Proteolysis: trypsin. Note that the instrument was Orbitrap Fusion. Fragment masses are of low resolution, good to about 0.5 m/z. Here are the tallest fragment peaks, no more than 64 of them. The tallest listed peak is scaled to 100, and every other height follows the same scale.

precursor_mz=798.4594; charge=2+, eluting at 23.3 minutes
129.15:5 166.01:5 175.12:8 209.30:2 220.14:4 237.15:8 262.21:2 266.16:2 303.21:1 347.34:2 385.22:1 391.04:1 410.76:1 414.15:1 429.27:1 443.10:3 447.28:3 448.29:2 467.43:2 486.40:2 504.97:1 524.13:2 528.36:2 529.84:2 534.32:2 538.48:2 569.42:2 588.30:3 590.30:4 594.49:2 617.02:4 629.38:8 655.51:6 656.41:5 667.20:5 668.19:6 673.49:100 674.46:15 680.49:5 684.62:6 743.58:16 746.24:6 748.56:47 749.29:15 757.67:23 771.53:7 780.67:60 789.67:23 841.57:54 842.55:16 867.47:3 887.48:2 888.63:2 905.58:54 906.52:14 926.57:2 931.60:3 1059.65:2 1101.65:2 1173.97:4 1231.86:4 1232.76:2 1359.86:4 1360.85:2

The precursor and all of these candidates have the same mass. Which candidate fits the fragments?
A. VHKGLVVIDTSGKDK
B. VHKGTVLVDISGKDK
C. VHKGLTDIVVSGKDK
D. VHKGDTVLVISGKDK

The answer is D, VHKGDTVLVISGKDK.

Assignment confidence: 0.99
Fragment assignments:
- 129.15: y1-H2O
- 220.14: b2-NH3
- 237.15: b2
- 347.34: b3-H2O
- 447.28: y4
- 534.32: y5
- 629.38: y6-H2O
- 680.49: y13²⁺
- 749.29: y14²⁺
- 789.67: p-H2O²⁺
- 931.60: b9-H2O
- 1231.86: y12
- 1232.76: y12 isotope
- 1359.86: y13
- 1360.85: y13 isotope